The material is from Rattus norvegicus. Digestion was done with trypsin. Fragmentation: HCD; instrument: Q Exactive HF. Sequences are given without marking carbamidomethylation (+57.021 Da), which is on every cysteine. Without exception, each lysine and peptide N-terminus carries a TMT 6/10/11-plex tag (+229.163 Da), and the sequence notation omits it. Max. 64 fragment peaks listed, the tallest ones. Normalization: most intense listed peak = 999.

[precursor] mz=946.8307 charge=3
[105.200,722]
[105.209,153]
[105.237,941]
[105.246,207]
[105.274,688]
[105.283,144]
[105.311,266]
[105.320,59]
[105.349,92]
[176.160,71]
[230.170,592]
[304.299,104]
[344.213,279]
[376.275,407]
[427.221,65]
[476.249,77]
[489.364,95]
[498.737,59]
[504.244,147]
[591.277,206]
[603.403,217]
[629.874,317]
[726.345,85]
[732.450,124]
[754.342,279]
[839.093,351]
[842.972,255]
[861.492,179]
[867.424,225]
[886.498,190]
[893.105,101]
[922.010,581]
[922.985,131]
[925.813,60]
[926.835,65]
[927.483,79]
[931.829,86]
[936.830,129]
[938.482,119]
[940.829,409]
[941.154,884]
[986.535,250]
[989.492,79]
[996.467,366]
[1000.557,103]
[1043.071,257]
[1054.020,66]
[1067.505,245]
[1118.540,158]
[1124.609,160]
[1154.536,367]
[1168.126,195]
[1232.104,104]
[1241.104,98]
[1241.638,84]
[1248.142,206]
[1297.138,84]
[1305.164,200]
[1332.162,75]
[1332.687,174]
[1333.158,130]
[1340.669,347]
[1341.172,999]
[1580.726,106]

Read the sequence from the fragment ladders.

Precursor: m/z 946.8307; charge: 3+; neutral mass: 2837.470 Da.

We read the y series from the C-terminus, starting from water plus a proton (19.018):
y1 376.275: +357.257 = K(+229.16)
y2 489.364: +113.089 = L/I
y3 603.403: +114.039 = N
y4 732.450: +129.047 = E
y5 861.492: +129.042 = E
How far from the last y ion to MH+? 1976.99 = a gap (residues unknown)

From the N-terminus, the b series, with one proton (1.007) as its origin:
b1 344.213: +343.206 = N with the terminal +229.16
b2 504.244: +160.031 = C(+57.02)
b3 591.277: +87.033 = S
b4 754.342: +163.065 = Y
b5 867.424: +113.082 = L/I
b6 996.467: +129.043 = E
b7 1067.505: +71.038 = A
b8 1154.536: +87.031 = S

Given the precursor mass, the b ion at 1154.536 and the y ion at 861.492 break bonds that are 823.46 apart: a gap (residues unknown)

Partial sequence: NCSYLEAS(823.46 Da)EENLK. Mass does not tell L from I, so L stands for either.

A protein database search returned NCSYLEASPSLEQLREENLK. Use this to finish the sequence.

PSLEQLR accounts for the 823.46 gap (calc. 823.455).
Its calculated mass is 2837.464 Da, and the precursor gives 2837.470.

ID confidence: 0.99
Ions assigned: 230.170 [intact tag], 344.213 [b1+], 376.275 [y1+], 427.221 [internal PSLE], 476.249 [a2+], 489.364 [y2+], 504.244 [b2+], 591.277 [b3+], 603.403 [y3+], 629.874 [y8++], 726.345 [a4+], 732.450 [y4+], 754.342 [b4+], 842.972 [y12++], 861.492 [y5+], 867.424 [b5+], 886.498 [y13++], 922.010 [y14++], 940.829 [p-H2O+++], 941.154 [p-NH3+++], 986.535 [y15++], 989.492 [b15++], 996.467 [b6+], 1000.557 [y6-NH3+], 1043.071 [y16++], 1054.020 [b16++], 1067.505 [b7+], 1118.540 [b17++], 1124.609 [y17++], 1154.536 [b8+], 1168.126 [y18++], 1232.104 [b19++], 1248.142 [y19++], 1580.726 [b12+]